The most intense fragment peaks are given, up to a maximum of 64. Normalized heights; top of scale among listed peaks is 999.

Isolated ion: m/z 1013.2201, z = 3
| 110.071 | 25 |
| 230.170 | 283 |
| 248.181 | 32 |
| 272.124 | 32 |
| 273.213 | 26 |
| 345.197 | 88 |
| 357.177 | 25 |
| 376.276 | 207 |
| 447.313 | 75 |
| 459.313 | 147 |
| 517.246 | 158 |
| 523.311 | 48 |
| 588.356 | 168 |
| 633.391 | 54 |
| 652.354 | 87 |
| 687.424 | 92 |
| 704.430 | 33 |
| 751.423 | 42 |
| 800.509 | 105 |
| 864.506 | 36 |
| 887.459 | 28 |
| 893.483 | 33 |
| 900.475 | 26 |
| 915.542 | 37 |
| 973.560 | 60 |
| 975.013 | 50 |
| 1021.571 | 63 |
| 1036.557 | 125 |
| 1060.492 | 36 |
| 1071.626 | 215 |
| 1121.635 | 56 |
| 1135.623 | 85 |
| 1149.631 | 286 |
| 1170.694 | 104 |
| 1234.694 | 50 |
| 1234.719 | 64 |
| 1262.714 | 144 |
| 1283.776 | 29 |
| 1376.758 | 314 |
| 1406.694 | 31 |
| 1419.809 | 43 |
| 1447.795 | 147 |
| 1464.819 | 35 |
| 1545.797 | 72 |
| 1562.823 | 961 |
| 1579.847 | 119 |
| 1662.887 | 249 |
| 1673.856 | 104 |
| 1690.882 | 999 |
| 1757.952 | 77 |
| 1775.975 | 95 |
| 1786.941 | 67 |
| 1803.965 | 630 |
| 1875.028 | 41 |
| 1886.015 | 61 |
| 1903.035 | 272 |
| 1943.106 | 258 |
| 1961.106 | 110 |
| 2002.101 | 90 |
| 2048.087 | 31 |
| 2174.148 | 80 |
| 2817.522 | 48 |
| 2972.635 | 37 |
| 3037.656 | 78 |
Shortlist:
* (tmt)-DGDK(tmt)FQINADQLVVGDLVEM(ox)K(tmt), 0.99
PTMs: a TMT 6/10/11-plex tag on the N-terminus, a TMT 6/10/11-plex tag on K4, oxidation on M20 and a TMT 6/10/11-plex tag on K21 | Precursor error: -0.8 ppm | Bond coverage: 17 of 20 | Species: Homo sapiens | Precursor neutral mass: 3036.638 Da | Stretches of unproven order: G2-D3, K4-F5, G15-D16
Peak identities: 230.170 (whole tag); 272.124 (int VGD); 345.197 (b1); 357.177 (int DQL); 376.276 (y1); 459.313 (y2-CH4SO); 517.246 (b3); 523.311 (y2); 588.356 (y3-CH4SO); 633.391 (int K(tmt)FQ); 652.354 (y3); 687.424 (y4-CH4SO); 751.423 (y4); 800.509 (y5-CH4SO); 864.506 (y5); 893.483 (b12-H2O 2+); 915.542 (y6-CH4SO); 1021.571 (b5); 1036.557 (y7); 1071.626 (y8-CH4SO); 1121.635 (a6); 1135.623 (y8); 1149.631 (b6); 1170.694 (y9-CH4SO); 1234.694 (y9); 1234.719 (a7); 1262.714 (b7); 1283.776 (y10-CH4SO); 1376.758 (b8); 1419.809 (a9); 1447.795 (b9); 1545.797 (b10-NH3); 1562.823 (b10); 1662.887 (a11); 1673.856 (b11-NH3); 1690.882 (b11); 1775.975 (a12); 1786.941 (b12-NH3); 1803.965 (b12); 1875.028 (a13); 1886.015 (b13-NH3); 1903.035 (b13); 2002.101 (b14); 2174.148 (b16); 3037.656 (parent)

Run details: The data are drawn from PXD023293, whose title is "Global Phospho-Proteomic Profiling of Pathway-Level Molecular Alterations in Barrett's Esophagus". Sampled organism(s): Homo sapiens. Conditions of this sample: material: esophageal biopsy; multiplexed: Barrett's esophagus, paired adjacent normal and non-Barrett's control biopsies. Protein cleavage by trypsin. Analysis was carried out on Q Exactive HF-X. Fragment m/z values are singly charged equivalents where a charge could be assigned, and as recorded otherwise.